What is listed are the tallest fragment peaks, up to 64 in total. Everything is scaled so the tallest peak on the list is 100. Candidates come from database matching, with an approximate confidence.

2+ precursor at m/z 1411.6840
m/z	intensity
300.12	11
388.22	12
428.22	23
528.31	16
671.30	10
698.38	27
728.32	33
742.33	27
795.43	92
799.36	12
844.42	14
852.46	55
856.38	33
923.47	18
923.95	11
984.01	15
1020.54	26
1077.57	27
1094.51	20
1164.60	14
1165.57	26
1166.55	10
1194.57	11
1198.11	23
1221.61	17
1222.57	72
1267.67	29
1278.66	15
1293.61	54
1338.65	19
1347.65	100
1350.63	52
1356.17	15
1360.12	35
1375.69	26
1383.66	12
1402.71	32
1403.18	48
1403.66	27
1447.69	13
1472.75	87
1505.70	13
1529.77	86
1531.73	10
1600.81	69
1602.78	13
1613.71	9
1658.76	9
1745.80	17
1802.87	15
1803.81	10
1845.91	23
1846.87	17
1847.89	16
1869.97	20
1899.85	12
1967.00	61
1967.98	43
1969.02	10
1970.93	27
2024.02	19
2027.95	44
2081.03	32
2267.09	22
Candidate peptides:
* GAP[+15.9949]GEKGEGGPP[+15.9949]GVAGPPGGSGPAGPP[+15.9949]GPQGVK 0.70
Precursor neutral mass: 2821.353 Da
Ions assigned:
300.12	11	int(P[+15.9949]GE)
388.22	12	?
428.22	23	?
528.31	16	y5
671.30	10	?
698.38	27	y7
728.32	33	?
742.33	27	b8
795.43	92	y8
799.36	12	b9
844.42	14	?
852.46	55	y9
856.38	33	b10
923.47	18	?
923.95	11	?
984.01	15	y23(2+)
1020.54	26	y11
1077.57	27	y12
1094.51	20	?
1164.60	14	y13
1165.57	26	?
1166.55	10	?
1194.57	11	?
1198.11	23	y28(2+)
1221.61	17	y14
1222.57	72	b14
1267.67	29	?
1278.66	15	y15
1293.61	54	b15
1338.65	19	b32(2+)
1347.65	100	y31(2+)
1350.63	52	b16
1356.17	15	?
1360.12	35	?
1375.69	26	y16
1383.66	12	?
1402.71	32	parent-H2O(2+)
1403.18	48	parent-NH3(2+)
1403.66	27	?
1447.69	13	b17
1472.75	87	y17
1505.70	13	?
1529.77	86	y18
1531.73	10	?
1600.81	69	y19
1602.78	13	?
1613.71	9	?
1658.76	9	b20
1745.80	17	b21
1802.87	15	?
1803.81	10	?
1845.91	23	?
1846.87	17	?
1847.89	16	?
1869.97	20	y22
1899.85	12	b23
1967.00	61	y23
1967.98	43	?
1969.02	10	?
1970.93	27	b24
2024.02	19	y24
2027.95	44	b25
2081.03	32	y25
2267.09	22	y27

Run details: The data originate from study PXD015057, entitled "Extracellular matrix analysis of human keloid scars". In terms of species, the sample is from Homo sapiens. Recorded for this sample: material: dermis (de-epithelialized skin); extract: 4 M guanidine hydrochloride (integral ECM fraction). The peptides result from digestion with trypsin. Data were collected on Q Exactive.